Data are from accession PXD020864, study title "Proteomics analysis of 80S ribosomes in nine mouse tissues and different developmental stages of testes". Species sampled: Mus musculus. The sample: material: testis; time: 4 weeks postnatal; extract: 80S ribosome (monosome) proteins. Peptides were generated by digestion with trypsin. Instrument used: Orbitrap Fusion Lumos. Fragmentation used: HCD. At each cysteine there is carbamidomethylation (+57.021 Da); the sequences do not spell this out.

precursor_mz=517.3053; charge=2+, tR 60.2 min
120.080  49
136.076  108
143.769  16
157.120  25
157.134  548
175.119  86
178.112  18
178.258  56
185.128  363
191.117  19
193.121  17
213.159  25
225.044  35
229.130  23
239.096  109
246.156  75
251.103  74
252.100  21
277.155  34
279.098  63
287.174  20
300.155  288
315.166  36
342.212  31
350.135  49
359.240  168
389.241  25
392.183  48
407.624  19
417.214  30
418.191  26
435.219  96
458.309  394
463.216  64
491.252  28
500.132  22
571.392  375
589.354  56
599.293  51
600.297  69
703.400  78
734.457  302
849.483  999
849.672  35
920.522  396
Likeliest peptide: LADYLVLAR [99%]
Elemental formula: C48H80N12O13; Theoretical neutral mass: 1032.5968 Da; Error: -0.7 ppm; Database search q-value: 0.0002; Source protein: Long-chain-fatty-acid--CoA ligase ACSBG1 (Acsbg1, Q99PU5); Position in protein: 424-432; Protein's organism: Mus musculus; Stretches of unproven order: none
Ion assignments: {"175.119": "y1 +R", "246.156": "y2 +A", "359.240": "y3 +L", "458.309": "y4 +V", "571.392": "y5 +L", "734.457": "y6 +Y", "849.483": "y7 +D", "920.522": "y8 +A", "185.128": "b2 +LA", "300.155": "b3 +D", "463.216": "b4 +Y", "229.130": "y2-NH3", "342.212": "y3-NH3", "157.134": "a2", "213.159": "LV internal", "251.103": "DY-CO internal", "277.155": "YL internal", "279.098": "DY internal", "350.135": "ADY internal", "392.183": "DYL internal", "491.252": "DYLV internal", "136.076": "imm Y"}